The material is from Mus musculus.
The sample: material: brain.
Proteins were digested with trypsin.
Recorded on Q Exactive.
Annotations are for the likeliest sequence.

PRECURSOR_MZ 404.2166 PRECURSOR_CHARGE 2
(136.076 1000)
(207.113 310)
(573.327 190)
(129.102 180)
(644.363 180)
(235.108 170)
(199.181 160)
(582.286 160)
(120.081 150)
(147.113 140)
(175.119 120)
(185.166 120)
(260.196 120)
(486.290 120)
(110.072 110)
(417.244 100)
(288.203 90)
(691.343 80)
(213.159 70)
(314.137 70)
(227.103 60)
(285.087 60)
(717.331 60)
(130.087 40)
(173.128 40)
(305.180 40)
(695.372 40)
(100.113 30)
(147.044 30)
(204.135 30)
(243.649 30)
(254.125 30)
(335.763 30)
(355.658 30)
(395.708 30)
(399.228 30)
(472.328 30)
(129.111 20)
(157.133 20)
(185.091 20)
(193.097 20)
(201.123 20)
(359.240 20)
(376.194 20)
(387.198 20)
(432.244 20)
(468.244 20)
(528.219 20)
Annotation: imm Y (136.08), a2 (207.11), y5 (573.33), y1-H2O (129.10), y6 (644.36), b2 (235.11), y1 (147.11), y2 (260.20), y4 (486.29), internal SPE (314.14), internal PE (227.10), y1-NH3 (130.09), y4 2+ (243.65), p-NH3 2+ (395.71), internal SP (185.09)
Peptide call: YASPEIK
Match confidence: firm, 98%
Monoisotopic mass: 806.4174 Da
Precursor mass error: +1.5 ppm
Share of listed intensity explained: 59%
Bonds covered: 5 of 6
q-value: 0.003
Source protein: Spectrin alpha chain, non-erythrocytic 1 (Sptan1, P16546)
Residues: 1411-1417
Measured neutral mass: 806.419 Da
Specificity: one end was not made by the enzyme